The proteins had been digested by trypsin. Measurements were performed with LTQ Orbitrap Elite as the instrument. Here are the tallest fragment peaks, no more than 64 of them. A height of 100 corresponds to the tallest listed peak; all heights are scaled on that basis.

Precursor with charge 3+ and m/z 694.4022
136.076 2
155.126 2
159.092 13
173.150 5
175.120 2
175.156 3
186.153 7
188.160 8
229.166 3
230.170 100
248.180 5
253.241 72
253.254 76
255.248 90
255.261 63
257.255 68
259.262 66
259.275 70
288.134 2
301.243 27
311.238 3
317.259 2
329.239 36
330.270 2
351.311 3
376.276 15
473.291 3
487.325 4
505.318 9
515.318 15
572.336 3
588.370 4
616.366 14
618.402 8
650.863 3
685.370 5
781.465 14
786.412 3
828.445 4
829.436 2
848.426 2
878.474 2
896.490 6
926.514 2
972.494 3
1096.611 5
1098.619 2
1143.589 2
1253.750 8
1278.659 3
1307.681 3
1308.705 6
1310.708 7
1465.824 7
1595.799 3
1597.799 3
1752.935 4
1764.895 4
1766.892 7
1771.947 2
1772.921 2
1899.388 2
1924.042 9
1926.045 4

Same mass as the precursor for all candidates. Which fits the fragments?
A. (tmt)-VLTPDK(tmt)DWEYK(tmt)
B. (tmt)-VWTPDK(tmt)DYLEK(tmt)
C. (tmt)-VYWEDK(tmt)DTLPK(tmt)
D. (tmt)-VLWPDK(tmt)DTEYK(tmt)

(B)
Match counts for b and y ions: 3 for A, 12 for B, 3 for C and 3 for D.

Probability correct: 99%
Labelled peaks: cleaved tag 230.17, b1 329.24, a1 301.24, b2 515.32, y1 376.28, b3 616.37, y4 781.47, immonium W 159.09, y2 505.32, y6 1253.75, y3 618.40, y8 1465.82, y5 896.49, PDK(tmt)D internal 685.37, a2 487.33, b5 828.45, a3 588.37, b7++ 650.86, immonium Y 136.08, y5-H2O 878.47